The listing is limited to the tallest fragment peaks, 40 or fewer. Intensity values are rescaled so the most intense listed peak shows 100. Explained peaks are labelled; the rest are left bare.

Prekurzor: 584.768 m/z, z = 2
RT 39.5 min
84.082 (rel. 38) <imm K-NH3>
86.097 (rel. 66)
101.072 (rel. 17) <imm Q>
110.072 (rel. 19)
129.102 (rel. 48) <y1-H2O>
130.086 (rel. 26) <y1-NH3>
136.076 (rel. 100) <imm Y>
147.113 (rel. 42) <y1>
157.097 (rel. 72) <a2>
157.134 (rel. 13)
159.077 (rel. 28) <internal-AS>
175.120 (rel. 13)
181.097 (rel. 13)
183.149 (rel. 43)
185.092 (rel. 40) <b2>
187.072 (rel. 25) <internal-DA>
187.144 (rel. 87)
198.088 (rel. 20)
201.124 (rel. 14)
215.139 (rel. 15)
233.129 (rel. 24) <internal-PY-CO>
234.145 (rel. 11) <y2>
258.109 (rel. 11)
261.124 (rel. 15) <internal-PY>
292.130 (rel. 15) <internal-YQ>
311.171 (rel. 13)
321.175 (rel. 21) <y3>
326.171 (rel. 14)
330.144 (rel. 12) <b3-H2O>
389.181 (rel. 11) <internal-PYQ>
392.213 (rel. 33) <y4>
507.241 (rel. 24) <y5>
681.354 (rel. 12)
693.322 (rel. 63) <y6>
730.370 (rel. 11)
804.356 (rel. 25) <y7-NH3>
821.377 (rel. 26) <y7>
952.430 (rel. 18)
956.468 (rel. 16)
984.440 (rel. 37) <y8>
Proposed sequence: SPYQWDASSK (prob. 0.99)
Theoretical neutral mass: 1167.5197 Da
Explained intensity: 66%
Bonds covered: 8 of 9
Protein match: Maltase A1 (Mal-A1, P07190)
Location: 433-442
Observed mass: 1167.521 Da
Order taken from the database: S1-P2

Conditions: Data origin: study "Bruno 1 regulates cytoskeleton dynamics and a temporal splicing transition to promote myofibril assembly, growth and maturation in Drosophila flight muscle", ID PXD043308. Material from Drosophila melanogaster was analysed. The proteins underwent trypsin digestion. Instrument and fragmentation method: Q Exactive HF, HCD.